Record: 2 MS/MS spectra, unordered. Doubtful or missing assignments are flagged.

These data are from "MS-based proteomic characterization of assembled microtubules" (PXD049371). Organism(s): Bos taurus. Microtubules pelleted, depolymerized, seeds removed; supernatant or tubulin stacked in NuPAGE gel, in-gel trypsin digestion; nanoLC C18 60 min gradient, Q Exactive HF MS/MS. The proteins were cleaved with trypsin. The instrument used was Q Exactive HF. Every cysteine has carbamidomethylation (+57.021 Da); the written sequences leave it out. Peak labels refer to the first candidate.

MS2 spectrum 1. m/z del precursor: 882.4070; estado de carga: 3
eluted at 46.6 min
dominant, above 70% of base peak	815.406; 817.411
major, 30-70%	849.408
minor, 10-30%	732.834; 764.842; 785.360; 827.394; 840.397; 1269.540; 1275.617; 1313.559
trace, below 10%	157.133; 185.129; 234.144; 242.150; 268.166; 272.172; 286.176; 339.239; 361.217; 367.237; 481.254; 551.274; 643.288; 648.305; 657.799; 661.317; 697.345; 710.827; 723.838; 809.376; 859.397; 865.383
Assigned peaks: no ion series assigned
Top candidate: no peptide assigned

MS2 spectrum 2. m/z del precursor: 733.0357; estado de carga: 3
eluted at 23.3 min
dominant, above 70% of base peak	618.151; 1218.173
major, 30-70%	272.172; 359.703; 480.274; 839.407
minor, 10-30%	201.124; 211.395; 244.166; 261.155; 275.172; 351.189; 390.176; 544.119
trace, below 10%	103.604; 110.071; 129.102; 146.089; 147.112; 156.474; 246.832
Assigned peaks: no ion series assigned
Top candidate: unidentified